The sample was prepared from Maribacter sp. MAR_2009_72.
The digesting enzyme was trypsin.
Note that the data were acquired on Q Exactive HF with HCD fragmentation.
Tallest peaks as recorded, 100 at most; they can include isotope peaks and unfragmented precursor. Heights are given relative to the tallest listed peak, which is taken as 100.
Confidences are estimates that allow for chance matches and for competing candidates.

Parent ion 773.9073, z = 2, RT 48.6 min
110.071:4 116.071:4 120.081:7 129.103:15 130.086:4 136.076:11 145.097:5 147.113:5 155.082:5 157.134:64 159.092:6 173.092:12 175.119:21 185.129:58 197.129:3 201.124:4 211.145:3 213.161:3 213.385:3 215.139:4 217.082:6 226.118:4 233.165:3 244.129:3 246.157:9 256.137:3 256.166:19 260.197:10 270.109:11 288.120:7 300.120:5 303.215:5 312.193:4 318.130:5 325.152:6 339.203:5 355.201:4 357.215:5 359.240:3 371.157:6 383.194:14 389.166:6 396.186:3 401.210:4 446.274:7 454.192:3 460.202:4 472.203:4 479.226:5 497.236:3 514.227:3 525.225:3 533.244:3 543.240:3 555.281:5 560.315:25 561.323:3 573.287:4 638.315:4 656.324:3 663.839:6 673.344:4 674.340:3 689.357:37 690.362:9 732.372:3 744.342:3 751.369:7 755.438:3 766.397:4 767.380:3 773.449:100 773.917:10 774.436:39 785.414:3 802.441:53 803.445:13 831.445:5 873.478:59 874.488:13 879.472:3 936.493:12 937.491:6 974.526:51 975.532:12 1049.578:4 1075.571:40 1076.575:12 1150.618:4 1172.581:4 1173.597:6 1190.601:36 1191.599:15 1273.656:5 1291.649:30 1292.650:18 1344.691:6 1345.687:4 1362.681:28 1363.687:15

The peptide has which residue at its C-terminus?
Arginine, i.e. R.

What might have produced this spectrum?
AIATDTTALENSIAR (prob. 0.99)

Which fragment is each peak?
internal AT-CO (145.097), internal AT-H2O (155.082), a2 (157.134), internal AT (173.092), y1 (175.119), b2 (185.129), internal SI (201.124), internal TD (217.082), y2 (246.157), b3 (256.166), internal ATD-H2O (270.109), internal ATD (288.120), internal TDT-H2O (300.120), internal TDT (318.130), b4-H2O (339.203), b4 (357.215), y3 (359.240), internal ATDT (389.166), y4 (446.274), b6-H2O (555.281), y5 (560.315), y5 isotope (561.323), b6 (573.287), b7-H2O (656.324), y6 (689.357), y6 isotope (690.362), y7-NH3 (785.414), y7 (802.441), y7 isotope (803.445), y8 (873.478), y8 isotope (874.488), y9 (974.526), y9 isotope (975.532), y10 (1075.571), y10 isotope (1076.575), y11-H2O (1172.581), y11 (1190.601), y11 isotope (1191.599), y12 (1291.649), y12 isotope (1292.650), y13 (1362.681), y13 isotope (1363.687)